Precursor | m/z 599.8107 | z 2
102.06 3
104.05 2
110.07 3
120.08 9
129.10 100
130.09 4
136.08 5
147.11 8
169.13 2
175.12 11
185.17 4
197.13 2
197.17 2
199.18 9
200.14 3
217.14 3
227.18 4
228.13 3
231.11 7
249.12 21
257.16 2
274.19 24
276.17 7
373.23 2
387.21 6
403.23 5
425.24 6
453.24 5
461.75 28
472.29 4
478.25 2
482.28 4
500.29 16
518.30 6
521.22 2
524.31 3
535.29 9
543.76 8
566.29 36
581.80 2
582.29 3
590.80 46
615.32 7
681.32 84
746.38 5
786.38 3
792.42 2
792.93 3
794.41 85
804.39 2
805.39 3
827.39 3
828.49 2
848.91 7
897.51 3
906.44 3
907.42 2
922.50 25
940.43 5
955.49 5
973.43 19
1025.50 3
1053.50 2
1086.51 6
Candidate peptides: {"EFKIDYEVR": "confident, 99%"}
Mods: none | Calculated mass: 1197.6030 Da | Precursor error: +3.2 ppm | Intensity explained: 62% | Protein: N5-carboxyaminoimidazole ribonucleotide mutase (purE, Q6M0I8) | Precursor neutral mass: 1197.607 Da | Order not shown by the fragments: none
Matched peaks: 102.06 a1, 120.08 imm F, 136.08 imm Y, 175.12 y1, 249.12 a2, 257.16 y2-17, 274.19 y2, 276.17 int(FK), 387.21 b3-18, 403.23 y3, 453.24 y7-17^2, 461.75 y7^2, 500.29 b4-18, 518.30 b4, 521.22 int(IDYE), 535.29 y8^2, 566.29 y4, 590.80 p-18^2, 615.32 b5-18, 681.32 y5, 794.41 y6, 907.42 b7-18, 922.50 y7

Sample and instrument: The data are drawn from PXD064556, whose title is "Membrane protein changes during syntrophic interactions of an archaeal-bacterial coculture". The study covers Nitratidesulfovibrio vulgaris str. Hildenborough and Methanococcus maripaludis S2. The sample: treatment: monoculture; material: whole cells; medium: CCMA medium, anaerobic, 37 °C; time: stationary phase. Peptides were produced with trypsin as the protease. Fragment spectra were generated by HCD and measured on Orbitrap Exploris 480.